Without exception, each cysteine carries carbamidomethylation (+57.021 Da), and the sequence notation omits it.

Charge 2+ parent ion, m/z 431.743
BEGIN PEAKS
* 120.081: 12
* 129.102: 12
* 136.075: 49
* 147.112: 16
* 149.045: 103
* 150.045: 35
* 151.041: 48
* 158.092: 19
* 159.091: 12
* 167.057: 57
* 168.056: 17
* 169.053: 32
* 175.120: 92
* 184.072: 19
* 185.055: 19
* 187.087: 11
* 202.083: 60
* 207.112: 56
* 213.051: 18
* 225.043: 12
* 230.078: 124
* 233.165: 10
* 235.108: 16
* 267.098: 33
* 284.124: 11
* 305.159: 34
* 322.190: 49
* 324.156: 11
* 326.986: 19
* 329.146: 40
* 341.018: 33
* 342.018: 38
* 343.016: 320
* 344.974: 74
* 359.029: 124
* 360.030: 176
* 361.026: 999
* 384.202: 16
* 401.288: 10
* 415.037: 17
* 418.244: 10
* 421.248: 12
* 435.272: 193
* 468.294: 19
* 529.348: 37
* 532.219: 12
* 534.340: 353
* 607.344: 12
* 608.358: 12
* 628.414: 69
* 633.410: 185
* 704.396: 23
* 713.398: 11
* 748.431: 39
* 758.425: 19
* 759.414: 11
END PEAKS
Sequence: NDVVLFR
Match confidence: medium, 80%
Other possibilities: DNVVIFR, very low, 10%
The fragments do not clearly separate these candidates.
Neutral mass: 861.471 Da
Peak labels under the best match:
| m/z | ion |
|---|---|
| 120.081 | imm. F |
| 158.092 | y1-NH3 |
| 175.120 | y1 |
| 202.083 | a2 |
| 213.051 | b2-NH3 |
| 230.078 | b2 |
| 305.159 | y2-NH3 |
| 322.190 | y2 |
| 329.146 | b3 |
| 418.244 | y3-NH3 |
| 435.272 | y3 |
| 534.340 | y4 |
| 633.410 | y5 |
| 748.431 | y6 |

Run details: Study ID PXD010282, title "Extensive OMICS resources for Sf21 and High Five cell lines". The study's record names Spodoptera frugiperda and Trichoplusia ni. Conditions of this sample: strain: High Five; material: cells; extract: tryptic peptides, high pH reversed-phase prefractionated; method: MaxQuant Andromeda peak list, HCD FTMS. Proteolysis was carried out with trypsin. Fragment m/z values are singly charged equivalents where a charge could be assigned, and as recorded otherwise.